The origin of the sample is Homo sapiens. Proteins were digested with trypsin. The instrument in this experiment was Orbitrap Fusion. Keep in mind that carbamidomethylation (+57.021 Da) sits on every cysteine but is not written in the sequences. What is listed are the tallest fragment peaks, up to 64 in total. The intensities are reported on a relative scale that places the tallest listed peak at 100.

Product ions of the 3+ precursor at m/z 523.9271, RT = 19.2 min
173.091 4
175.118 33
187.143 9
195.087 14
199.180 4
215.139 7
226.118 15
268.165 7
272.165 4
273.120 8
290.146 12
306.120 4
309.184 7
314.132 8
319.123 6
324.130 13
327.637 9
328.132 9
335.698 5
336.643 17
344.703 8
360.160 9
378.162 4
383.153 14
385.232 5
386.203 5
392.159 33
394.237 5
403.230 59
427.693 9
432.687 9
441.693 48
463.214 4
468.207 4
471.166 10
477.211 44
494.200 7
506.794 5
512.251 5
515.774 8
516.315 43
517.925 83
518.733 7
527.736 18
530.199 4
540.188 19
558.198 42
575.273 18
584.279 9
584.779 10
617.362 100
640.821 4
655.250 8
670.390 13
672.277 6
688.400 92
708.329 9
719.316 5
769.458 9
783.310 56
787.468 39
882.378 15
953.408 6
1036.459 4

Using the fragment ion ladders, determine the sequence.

Taking the precursor at m/z 523.9271 with its charge of 3+, we get a neutral mass of 1568.759 Da.

We read the y series from the C-terminus, starting from water plus a proton (19.018):
y1 175.118: +156.100 = R
y2 290.146: +115.028 = D
y3 403.230: +113.084 = L/I
y4 516.315: +113.085 = L/I
y5 617.362: +101.047 = T
y6 688.400: +71.038 = A
y7 787.468: +99.068 = V
From the end of the y ladder to the whole peptide (MH+): 782.30 = an open gap

b series, N-terminal end first, starting from the mass of a proton (1.007):
b2 195.087: +194.080 = a gap consistent with G + H
b3 324.130: +129.043 = E
b4 471.166: +147.036 = M(+15.99)
b5 558.198: +87.032 = S
b6 655.250: +97.052 = P
b7 783.310: +128.060 = Q
b8 882.378: +99.068 = V
b9 953.408: +71.030 = A

Result: [194.080]EM[+15.9949]SPQVATLLDR, incomplete where a mass is shown. Mass does not tell L from I, so L stands for either.

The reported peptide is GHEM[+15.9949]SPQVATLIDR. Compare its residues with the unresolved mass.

- GH: calculated 194.080, observed 194.080
The whole peptide comes to 1568.762 Da, against 1568.759 measured.

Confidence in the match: 99%
Fragment annotation: int AT at 173.091, y(1)+ at 175.118, int TL-CO at 187.143, b(2)+ at 195.087, int TL at 215.139, int PQ at 226.118, y(2)-NH3+ at 273.120, y(2)+ at 290.146, b(3)-H2O+ at 306.120, y(5)++ at 309.184, b(6)-H2O++ at 319.123, b(3)+ at 324.130, b(6)++ at 328.132, y(6)-H2O++ at 335.698, y(6)++ at 344.703, b(7)-H2O++ at 383.153, y(7)-H2O++ at 385.232, y(3)-NH3+ at 386.203, b(7)++ at 392.159, y(7)++ at 394.237, y(3)+ at 403.230, b(8)-H2O++ at 432.687, b(8)++ at 441.693, b(9)-H2O++ at 468.207, b(4)+ at 471.166, b(9)++ at 477.211, b(5)-CH4SO+ at 494.200, y(9)++ at 506.794, y(4)+ at 516.315, precursor-H2O+++ at 517.925, b(10)-H2O++ at 518.733, b(10)++ at 527.736, a(5)+ at 530.199, b(5)-H2O+ at 540.188, b(5)+ at 558.198, b(11)-H2O++ at 575.273, b(11)++ at 584.279, b(11)++ 13C at 584.779, y(5)+ at 617.362, b(12)++ at 640.821, b(6)+ at 655.250, y(6)-H2O+ at 670.390, y(6)+ at 688.400, b(7)-CH4SO+ at 719.316, y(7)-H2O+ at 769.458, b(7)+ at 783.310, y(7)+ at 787.468, b(8)+ at 882.378, b(9)+ at 953.408, b(10)-H2O+ at 1036.459